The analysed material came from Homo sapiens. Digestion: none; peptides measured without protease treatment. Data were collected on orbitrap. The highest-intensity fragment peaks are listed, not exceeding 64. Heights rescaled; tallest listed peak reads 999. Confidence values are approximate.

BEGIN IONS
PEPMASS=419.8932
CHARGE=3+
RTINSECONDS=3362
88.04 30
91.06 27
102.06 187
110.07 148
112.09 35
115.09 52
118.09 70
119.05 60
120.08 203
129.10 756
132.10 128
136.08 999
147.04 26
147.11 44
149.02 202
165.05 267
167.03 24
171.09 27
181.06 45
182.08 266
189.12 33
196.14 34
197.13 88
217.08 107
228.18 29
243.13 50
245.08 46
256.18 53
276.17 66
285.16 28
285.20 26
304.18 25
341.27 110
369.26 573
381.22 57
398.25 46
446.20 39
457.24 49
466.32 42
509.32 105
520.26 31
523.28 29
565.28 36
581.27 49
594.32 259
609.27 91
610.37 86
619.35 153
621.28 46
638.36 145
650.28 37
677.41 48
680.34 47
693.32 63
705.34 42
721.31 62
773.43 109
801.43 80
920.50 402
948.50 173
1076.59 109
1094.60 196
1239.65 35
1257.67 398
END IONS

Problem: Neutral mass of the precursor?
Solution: Using (m/z − 1.00728) × 3, the mass is 1256.658 Da.

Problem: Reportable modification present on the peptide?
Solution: Yes. Modification list: cyclisation to pyroglutamate on the N-terminus.

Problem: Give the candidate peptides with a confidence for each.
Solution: (pyro)-QIRKEYFKY
How sure: 99%

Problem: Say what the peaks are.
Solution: imm. Y 136.08, a7 920.50, precursor 1257.67, y1 182.08, imm. F 120.08, imm. E 102.06, b7 948.50, b5 638.36, b8 1076.59, a6 773.43, b4 509.32, a2 197.13, a5 610.37, b6 801.43, b3 381.22, y3 457.24, imm. R-NH3 112.09